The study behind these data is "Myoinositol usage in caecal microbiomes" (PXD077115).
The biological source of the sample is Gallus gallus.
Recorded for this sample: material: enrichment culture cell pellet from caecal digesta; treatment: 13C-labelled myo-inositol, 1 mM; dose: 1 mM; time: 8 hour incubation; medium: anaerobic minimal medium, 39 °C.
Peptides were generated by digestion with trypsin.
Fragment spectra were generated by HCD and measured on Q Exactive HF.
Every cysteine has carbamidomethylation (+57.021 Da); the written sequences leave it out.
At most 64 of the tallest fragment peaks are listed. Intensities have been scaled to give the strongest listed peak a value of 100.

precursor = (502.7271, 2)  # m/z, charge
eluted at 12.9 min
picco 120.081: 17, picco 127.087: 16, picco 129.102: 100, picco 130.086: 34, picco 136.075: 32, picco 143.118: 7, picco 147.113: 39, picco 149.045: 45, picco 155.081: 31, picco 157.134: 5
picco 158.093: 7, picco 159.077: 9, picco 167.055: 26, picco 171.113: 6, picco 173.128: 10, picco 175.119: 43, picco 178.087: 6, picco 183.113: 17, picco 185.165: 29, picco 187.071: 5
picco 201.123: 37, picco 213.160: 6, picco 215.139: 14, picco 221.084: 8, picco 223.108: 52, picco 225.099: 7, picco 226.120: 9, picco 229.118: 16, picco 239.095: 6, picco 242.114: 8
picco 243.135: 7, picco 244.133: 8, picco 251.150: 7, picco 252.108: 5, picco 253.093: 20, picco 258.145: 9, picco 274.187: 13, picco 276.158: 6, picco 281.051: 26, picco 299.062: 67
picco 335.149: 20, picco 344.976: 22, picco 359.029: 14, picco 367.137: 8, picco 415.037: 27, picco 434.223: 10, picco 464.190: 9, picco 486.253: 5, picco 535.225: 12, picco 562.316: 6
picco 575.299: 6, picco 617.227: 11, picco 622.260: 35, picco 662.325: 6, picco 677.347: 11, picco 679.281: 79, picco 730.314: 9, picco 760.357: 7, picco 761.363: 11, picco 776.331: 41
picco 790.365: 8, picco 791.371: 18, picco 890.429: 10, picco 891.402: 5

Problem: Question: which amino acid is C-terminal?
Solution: Arginine (R).

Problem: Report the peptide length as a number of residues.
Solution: 9 amino acid residues.

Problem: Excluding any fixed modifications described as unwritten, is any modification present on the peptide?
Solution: None.

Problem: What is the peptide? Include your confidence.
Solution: LDPGSAECR
Match probability: 99%

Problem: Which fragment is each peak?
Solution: y1-17 (158.093); y1 (175.119); a2 (201.123); b2 (229.118); internal-PGS (242.114); y2 (335.149); y3 (464.190); y4 (535.225); y5 (622.260); y6 (679.281); y7 (776.331)

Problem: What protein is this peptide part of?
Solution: Eukaryotic translation elongation factor 1 gamma (A0A8V0X0T8), residues 493 to 501; number of other genes with the same peptide: 5.

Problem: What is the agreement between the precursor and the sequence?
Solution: The error is +0.4 ppm relative to the theoretical m/z of 502.7269.